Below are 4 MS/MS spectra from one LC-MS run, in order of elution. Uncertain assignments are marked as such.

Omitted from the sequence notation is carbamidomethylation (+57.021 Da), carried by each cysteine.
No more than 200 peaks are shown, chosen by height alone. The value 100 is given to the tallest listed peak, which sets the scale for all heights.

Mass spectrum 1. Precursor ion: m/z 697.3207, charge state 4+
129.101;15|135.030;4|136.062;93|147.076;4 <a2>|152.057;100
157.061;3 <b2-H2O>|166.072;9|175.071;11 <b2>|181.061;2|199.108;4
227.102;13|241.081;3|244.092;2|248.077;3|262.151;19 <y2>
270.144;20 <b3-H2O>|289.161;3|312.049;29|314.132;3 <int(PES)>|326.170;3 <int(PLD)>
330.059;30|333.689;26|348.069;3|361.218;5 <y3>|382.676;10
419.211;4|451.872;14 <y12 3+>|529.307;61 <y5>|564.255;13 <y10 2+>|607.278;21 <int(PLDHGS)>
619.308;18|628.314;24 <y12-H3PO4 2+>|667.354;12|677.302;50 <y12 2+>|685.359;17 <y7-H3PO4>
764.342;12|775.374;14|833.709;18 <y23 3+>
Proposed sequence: SSLPLDHGSPAQENPESEKSS[Phospho]PAVSR
Probability correct: 0.70
Next best: SSLPLDHGSPAQENPESEKS[Phospho]SPAVSR (0.15)
The fragments leave the site open.

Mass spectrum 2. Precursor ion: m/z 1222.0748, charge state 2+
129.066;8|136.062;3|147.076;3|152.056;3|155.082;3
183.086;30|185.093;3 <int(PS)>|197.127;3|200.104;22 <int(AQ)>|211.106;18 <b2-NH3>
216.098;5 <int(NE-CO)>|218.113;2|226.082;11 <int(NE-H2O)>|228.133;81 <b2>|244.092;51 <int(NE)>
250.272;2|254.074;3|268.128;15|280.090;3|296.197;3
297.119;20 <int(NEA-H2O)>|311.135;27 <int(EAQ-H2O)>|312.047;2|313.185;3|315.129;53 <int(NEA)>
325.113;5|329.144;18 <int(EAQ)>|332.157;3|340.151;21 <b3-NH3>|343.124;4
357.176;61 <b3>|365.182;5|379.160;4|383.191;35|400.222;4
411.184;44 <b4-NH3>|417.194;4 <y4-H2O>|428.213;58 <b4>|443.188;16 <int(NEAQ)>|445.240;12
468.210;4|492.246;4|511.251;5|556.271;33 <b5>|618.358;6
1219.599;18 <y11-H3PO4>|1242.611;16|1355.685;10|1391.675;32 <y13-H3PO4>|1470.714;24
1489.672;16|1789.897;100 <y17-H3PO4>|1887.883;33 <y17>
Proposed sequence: LNEAQPSTIATSMRDS[Phospho]LIDSLT
Probability correct: 0.40
Next best: LNEAQPSTIATSMRDSLIDS[Phospho]LT (0.20); LNEAQPSTIATS[Phospho]MRDSLIDSLT (0.20)
The fragments leave the site open.

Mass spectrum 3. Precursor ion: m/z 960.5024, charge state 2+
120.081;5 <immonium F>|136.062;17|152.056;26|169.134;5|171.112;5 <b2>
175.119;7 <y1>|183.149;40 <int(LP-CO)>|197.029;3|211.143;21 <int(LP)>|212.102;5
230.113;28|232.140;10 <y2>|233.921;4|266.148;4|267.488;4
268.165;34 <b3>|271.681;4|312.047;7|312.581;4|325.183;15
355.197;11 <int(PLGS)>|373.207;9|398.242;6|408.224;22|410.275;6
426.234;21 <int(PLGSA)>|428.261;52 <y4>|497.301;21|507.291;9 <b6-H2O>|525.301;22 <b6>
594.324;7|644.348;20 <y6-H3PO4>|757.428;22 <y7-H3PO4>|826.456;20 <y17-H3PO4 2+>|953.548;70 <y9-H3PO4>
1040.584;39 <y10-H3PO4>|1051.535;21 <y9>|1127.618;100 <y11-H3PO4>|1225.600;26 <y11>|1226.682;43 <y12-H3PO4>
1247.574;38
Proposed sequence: GLPLGSAVSSPVLFS[Phospho]PVGR
Probability correct: 0.99

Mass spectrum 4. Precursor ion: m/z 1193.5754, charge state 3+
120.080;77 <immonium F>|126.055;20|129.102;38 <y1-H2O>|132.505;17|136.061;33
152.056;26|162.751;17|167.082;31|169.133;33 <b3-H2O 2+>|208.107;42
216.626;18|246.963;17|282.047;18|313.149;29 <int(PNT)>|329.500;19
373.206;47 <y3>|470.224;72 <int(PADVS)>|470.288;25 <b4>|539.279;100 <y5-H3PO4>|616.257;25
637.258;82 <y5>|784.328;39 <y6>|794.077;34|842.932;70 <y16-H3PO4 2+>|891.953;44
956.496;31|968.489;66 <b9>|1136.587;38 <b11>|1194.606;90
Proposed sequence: KILDPNTGEPAPVLSS[Phospho]PPPADVSTFLAFPS[Phospho]PEK
Probability correct: 0.35
Next best: KILDPNTGEPAPVLS[Phospho]SPPPADVSTFLAFPS[Phospho]PEK (0.10); KILDPNTGEPAPVLSSPPPADVS[Phospho]TFLAFPS[Phospho]PEK (0.10); KILDPNTGEPAPVLSSPPPADVST[Phospho]FLAFPS[Phospho]PEK (0.05)
The fragments leave the site open.

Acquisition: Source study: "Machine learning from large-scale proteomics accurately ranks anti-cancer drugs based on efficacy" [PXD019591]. Sample from Homo sapiens. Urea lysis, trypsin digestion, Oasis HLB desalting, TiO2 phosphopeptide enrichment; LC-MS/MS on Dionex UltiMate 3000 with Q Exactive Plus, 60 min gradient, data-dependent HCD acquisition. Recorded for this sample: material: cancer cell line. The digesting enzyme was trypsin. For these measurements the instrument was Q Exactive Plus.